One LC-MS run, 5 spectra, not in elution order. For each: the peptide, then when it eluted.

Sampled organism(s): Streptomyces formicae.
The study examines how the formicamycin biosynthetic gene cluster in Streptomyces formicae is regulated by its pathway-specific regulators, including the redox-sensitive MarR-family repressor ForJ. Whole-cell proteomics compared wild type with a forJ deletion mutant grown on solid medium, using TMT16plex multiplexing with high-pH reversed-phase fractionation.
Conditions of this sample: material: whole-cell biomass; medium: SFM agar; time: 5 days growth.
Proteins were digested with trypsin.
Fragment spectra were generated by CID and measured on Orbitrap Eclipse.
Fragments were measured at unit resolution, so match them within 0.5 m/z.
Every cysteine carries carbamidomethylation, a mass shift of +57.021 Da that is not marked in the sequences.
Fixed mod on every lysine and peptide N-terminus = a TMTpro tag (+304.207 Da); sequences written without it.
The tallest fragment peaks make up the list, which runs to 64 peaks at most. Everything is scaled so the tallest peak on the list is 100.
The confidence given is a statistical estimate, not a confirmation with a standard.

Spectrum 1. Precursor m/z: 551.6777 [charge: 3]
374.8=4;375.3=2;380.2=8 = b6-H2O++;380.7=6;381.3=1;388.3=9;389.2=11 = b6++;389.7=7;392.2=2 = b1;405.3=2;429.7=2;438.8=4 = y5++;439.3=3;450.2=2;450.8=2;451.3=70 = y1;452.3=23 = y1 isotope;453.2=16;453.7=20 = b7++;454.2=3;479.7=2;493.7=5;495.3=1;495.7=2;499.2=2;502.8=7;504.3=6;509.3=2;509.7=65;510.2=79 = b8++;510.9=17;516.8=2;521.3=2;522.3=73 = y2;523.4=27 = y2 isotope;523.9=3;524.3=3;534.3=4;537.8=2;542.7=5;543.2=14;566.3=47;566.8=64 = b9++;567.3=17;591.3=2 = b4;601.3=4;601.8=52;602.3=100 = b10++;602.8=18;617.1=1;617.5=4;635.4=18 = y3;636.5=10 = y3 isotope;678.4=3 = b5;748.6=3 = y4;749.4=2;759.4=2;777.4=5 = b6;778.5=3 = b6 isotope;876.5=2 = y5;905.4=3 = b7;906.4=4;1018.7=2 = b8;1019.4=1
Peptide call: SAGASVQLLAK
Assignment confidence: confident, 99%
Eluted at 68.7 min

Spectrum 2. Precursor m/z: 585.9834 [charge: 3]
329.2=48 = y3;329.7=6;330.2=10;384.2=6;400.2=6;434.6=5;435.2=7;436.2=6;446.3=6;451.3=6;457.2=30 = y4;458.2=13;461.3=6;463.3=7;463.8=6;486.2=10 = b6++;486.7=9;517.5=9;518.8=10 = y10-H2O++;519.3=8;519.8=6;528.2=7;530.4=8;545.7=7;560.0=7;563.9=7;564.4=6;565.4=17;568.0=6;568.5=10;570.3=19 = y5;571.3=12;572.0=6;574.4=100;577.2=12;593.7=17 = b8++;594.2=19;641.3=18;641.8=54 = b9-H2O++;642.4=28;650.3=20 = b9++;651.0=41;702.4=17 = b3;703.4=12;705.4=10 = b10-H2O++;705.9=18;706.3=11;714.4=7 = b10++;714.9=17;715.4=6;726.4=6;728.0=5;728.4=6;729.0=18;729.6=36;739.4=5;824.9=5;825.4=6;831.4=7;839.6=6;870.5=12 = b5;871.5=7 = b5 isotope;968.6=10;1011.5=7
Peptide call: FYSPATNTIQPGR
Assignment confidence: confident, 99%
Eluted at 64.9 min

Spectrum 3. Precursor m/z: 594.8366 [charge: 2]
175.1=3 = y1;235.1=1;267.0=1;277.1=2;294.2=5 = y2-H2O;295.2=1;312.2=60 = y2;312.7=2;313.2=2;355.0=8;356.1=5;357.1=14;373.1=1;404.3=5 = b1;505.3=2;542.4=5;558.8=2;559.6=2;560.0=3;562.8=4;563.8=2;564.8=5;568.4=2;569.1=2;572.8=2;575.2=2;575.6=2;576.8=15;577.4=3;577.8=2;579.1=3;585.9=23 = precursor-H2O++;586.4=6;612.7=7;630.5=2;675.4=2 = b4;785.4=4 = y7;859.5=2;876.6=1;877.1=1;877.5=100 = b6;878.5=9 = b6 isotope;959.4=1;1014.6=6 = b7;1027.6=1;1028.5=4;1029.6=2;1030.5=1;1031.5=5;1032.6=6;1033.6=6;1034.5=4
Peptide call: VTAVSDHR
Assignment confidence: confident, 99%
Eluted at 37.4 min

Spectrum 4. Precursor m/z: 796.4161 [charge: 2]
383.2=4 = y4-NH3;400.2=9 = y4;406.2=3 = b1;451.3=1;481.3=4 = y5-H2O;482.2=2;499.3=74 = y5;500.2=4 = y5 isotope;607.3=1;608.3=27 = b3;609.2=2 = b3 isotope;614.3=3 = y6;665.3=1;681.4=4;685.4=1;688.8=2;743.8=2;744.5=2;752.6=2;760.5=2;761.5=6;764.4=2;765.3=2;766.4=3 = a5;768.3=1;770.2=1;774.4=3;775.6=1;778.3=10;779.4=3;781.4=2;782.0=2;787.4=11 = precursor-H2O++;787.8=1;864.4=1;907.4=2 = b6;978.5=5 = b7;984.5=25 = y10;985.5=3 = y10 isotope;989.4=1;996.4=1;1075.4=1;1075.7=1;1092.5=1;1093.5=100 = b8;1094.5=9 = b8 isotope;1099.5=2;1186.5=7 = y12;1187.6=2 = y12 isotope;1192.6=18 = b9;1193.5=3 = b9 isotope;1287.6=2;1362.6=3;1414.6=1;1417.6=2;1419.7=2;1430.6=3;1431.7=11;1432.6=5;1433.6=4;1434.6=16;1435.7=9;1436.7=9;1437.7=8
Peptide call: TSDGELADVPGAR
Assignment confidence: confident, 99%
Eluted at 52.1 min

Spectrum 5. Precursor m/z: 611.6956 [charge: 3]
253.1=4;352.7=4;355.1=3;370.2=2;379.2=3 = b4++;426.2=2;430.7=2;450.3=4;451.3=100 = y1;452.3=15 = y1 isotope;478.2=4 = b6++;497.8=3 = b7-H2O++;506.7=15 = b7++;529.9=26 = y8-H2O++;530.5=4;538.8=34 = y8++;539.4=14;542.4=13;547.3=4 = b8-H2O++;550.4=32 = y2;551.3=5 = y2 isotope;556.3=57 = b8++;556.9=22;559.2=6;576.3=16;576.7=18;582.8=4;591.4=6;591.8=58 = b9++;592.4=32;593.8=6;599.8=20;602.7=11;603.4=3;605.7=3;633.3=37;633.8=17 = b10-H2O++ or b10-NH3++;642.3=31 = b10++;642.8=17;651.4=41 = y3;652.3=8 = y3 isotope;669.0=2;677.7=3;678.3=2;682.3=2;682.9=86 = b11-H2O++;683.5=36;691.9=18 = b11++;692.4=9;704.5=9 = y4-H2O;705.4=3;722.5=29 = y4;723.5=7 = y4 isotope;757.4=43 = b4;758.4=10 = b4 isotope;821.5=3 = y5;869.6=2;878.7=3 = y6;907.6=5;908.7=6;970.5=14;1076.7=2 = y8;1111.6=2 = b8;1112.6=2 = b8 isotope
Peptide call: HDSIPTGVATVK
Assignment confidence: confident, 99%
Eluted at 56.8 min